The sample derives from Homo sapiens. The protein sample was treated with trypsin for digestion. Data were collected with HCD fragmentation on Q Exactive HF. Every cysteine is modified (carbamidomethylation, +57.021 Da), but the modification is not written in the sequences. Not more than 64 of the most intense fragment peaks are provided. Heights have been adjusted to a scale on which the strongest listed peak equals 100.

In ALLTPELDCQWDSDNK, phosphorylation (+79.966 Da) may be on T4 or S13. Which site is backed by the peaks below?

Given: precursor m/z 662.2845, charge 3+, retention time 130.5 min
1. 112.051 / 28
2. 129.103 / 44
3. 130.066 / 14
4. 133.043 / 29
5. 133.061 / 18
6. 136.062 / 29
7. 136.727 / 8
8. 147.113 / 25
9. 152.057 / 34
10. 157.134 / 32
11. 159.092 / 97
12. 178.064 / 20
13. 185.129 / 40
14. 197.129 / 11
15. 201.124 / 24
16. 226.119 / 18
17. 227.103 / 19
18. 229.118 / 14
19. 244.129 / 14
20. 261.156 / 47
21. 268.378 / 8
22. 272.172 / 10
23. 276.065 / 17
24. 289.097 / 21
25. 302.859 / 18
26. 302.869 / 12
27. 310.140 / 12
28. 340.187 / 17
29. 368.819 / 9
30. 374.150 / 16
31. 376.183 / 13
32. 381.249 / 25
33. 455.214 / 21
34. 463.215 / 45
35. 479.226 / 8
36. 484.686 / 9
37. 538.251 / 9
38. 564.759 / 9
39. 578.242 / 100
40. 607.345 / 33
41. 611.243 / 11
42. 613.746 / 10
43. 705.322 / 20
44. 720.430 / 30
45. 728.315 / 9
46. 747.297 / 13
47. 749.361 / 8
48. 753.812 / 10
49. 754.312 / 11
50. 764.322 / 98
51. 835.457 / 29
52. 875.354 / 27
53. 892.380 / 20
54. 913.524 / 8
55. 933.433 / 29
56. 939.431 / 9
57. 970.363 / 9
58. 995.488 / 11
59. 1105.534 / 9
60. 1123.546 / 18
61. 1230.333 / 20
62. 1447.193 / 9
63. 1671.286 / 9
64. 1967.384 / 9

The site turns out to be T4: ALLT(+79.97)PELDCQWDSDNK. Putting the modification on T4 matches y4 at 463.215, y5 at 578.242 and y6 at 764.322; putting it on S13 does not.

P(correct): 99%
Marked peaks: y1-H2O = 129.103, imm C(cam) = 133.043, y1 = 147.113, a2 = 157.134, imm W = 159.092, b2 = 185.129, int. LD-CO = 201.124, int. PE = 227.103, int. LD = 229.118, y2-NH3 = 244.129, y2 = 261.156, int. DC = 276.065, int. CQ = 289.097, int. PEL = 340.187, y6-NH3(2+) = 374.150, y3 = 376.183, b4-H3PO4 = 381.249, int. PELD = 455.214, y4 = 463.215, b4 = 479.226, y5 = 578.242, b6-H3PO4 = 607.345, b6 = 705.322, b7-H3PO4 = 720.430, y6-NH3 = 747.297, y12(2+) = 753.812, y12(2+) 13C = 754.312, y6 = 764.322, b8-H3PO4 = 835.457, y7-NH3 = 875.354, y7 = 892.380, b8 = 933.433, b9-H3PO4 = 995.488, b10-H3PO4 = 1123.546